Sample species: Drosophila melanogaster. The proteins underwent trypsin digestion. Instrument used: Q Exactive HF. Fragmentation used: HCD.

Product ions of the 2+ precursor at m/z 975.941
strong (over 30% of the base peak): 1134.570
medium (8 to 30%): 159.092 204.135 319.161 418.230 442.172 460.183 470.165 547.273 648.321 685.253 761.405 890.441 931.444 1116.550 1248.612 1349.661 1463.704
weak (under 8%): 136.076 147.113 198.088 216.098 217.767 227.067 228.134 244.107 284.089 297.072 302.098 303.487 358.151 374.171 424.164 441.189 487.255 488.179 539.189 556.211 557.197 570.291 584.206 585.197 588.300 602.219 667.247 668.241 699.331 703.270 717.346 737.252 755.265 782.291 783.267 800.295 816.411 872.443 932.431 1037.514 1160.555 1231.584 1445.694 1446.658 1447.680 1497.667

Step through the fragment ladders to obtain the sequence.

The precursor's neutral mass is 1949.867 Da, given m/z 975.941 and charge 2+.

y series, read from the C-terminus, beginning at water plus a proton (19.018):
y1 147.113: +128.095 = K
y2 204.135: +57.022 = G
y3 319.161: +115.026 = D
y4 418.230: +99.069 = V
y5 547.273: +129.043 = E
y6 648.321: +101.048 = T
y7 761.405: +113.084 = L/I
y8 890.441: +129.036 = E
y9 1037.514: +147.073 = F
y10 1134.570: +97.056 = P
y11 1248.612: +114.042 = N
y12 1349.661: +101.049 = T
y13 1463.704: +114.043 = N
End of the y ladder to MH+: 487.17 = a gap of unknown composition

b ions: N-terminus first, starting mass one proton (1.007):
b? 302.098: +301.091 = a gap that fits D + W (order open)
b? 488.179: +186.081 = W
b? 602.219: +114.040 = N
b? 703.270: +101.051 = T

Partial sequence: [gap 301.091]WNTNPFELTEVDGK. Mass does not tell L from I, so L stands for either.

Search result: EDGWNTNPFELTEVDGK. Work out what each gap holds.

301.091: EDG, 301.091 by calculation
The whole peptide comes to 1949.864 Da, against 1949.867 measured.

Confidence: confident, 99%
Ions assigned: y1 = 147.113; Imm-W = 159.092; int(NT-H2O) = 198.088; y2 = 204.135; int(NT) = 216.098; b2-H2O = 227.067; int(GW) = 244.107; b3-H2O = 284.089; b3 = 302.098; y3 = 319.161; int(GWN) = 358.151; int(PFE) = 374.171; y4 = 418.230; a4 = 460.183; b4-H2O = 470.165; int(PFEL) = 487.255; b4 = 488.179; y5 = 547.273; b5-H2O = 584.206; b5-NH3 = 585.197; int(PFELT) = 588.300; b5 = 602.219; y6 = 648.321; b6-H2O = 685.253; b6 = 703.270; int(PFELTE) = 717.346; y7 = 761.405; y8-H2O = 872.443; y8 = 890.441; y9 = 1037.514; y10-H2O = 1116.550; y10 = 1134.570; y11-NH3 = 1231.584; y11 = 1248.612; y12 = 1349.661; y13-H2O = 1445.694; y13 = 1463.704